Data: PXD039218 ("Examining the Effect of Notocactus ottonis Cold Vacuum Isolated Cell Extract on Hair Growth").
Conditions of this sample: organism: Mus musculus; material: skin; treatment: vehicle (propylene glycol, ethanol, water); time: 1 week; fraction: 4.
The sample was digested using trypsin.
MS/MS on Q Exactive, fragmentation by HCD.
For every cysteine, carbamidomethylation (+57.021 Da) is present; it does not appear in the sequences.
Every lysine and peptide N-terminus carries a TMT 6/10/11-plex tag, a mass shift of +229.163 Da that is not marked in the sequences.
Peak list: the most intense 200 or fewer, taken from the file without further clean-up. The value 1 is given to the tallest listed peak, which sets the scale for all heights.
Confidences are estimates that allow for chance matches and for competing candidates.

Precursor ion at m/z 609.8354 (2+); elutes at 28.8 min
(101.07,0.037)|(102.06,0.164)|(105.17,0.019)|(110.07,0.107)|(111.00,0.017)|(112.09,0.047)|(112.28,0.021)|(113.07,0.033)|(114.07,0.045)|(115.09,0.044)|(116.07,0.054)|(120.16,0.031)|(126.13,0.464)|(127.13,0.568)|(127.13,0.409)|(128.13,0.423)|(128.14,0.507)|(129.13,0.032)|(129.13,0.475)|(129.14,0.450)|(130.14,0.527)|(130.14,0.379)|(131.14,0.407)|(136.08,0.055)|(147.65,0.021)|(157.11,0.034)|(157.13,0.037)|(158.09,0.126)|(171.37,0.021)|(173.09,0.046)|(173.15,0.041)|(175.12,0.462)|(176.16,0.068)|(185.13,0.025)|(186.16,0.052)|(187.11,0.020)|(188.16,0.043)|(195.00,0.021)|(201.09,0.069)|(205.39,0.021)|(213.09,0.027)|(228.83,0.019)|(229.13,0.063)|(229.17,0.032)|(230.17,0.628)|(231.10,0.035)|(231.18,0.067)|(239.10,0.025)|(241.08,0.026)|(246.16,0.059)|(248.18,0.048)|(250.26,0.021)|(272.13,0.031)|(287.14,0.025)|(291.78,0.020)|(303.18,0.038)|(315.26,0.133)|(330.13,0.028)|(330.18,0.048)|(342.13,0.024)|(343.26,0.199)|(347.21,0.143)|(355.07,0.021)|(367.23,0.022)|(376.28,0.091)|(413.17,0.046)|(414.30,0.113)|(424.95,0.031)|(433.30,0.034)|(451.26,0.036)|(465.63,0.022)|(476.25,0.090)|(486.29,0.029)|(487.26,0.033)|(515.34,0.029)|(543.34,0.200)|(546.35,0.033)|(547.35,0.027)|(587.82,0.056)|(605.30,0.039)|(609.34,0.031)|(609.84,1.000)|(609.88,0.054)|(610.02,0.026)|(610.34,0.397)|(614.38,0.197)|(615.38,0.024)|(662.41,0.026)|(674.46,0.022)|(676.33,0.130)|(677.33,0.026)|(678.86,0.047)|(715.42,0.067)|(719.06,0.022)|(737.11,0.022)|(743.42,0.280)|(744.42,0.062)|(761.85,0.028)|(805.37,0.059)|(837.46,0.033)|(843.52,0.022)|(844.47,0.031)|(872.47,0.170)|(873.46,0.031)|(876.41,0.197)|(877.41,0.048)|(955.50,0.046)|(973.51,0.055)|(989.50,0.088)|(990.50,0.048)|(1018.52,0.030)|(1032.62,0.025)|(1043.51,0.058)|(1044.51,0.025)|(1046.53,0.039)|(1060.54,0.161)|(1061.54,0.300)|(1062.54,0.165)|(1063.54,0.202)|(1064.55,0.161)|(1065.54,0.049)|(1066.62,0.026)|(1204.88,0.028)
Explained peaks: 175.12 is y1, 246.16 is y2, 347.21 is y3, 476.25 is y4, 605.30 is y5, 676.33 is y6, 805.37 is y7, 876.41 is y8, 343.26 is b1, 414.30 is b2, 543.34 is b3, 614.38 is b4, 743.42 is b5, 872.47 is b6, 973.51 is b7, 157.11 is y1-H2O, 158.09 is y1-NH3, 229.13 is y2-NH3, 330.18 is y3-NH3, 955.50 is b7-H2O, 315.26 is a1, 515.34 is a3, 715.42 is a5, 844.47 is a6, 609.84 is p++, 173.09 is int TA, 201.09 is int AE, 213.09 is int ET-H2O, 231.10 is int ET, 272.13 is int AEA, 330.13 is int EAE, 102.06 is immonium E, 112.09 is immonium R-NH3, 230.17 is intact tag, 126.13 is reporter, 127.13 is reporter, 127.13 is reporter, 128.13 is reporter, 128.14 is reporter, 129.13 is reporter, 129.13 is reporter, 129.14 is reporter, 130.14 is reporter, 130.14 is reporter, 131.14 is reporter, 231.18 is intact tag isotope, 610.34 is p++ isotope, 615.38 is b4 isotope, 677.33 is y6 isotope, 744.42 is b5 isotope, 877.41 is y8 isotope
Possible peptides:
  LAEAEETAR: 0.99
Calculated mass: 1217.6455 Da | Error: +8.8 ppm | Share of listed intensity explained: 75% | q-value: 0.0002 | Observed mass: 1217.656 Da | Residues whose order the peaks leave open: none